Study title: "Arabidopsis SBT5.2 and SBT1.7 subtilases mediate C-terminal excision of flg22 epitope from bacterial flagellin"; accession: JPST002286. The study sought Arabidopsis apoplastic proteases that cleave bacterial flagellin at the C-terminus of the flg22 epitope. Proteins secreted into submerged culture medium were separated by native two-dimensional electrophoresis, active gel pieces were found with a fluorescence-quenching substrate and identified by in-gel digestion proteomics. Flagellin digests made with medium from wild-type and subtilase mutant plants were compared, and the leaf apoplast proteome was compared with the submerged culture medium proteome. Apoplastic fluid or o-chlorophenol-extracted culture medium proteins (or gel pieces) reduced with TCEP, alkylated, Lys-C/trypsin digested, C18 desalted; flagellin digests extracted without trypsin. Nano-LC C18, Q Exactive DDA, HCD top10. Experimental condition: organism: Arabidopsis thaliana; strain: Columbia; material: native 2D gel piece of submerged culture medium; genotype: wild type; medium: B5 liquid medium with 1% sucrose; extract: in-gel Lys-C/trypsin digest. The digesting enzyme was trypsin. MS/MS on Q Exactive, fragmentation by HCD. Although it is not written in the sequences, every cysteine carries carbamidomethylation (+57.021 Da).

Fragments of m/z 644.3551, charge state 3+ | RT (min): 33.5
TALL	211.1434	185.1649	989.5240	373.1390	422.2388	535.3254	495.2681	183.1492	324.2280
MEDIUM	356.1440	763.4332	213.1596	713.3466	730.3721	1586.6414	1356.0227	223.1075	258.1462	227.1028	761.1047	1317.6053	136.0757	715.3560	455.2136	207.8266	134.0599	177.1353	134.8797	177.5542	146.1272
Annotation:
* 136.0757 = imm. Y
* 183.1492 = int(IP-CO)
* 185.1649 = a2
* 211.1434 = int(IP)
* 213.1596 = b2
* 227.1028 = int(EP)
* 258.1462 = y2-NH3
* 324.2280 = int(IPL)
* 356.1440 = int(EPE)
* 422.2388 = y3
* 455.2136 = int(PEEV)
* 495.2681 = y8++
* 535.3254 = y4
* 730.3721 = int(PLIYNE)
* 763.4332 = y6
* 989.5240 = y8
Leading candidate: VIPLIYNEPEEVLFQK
Confidence: probable, 90%
Chemical formula: C92H143N19O26
Monoisotopic mass: 1930.0452 Da
Explained intensity: 70%
Bonds covered: 5 of 15
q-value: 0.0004
Measured neutral mass: 1930.043 Da
Residues whose order the peaks leave open: V1-I2, P3-E8, P9-E10, E11-V12, F14-K16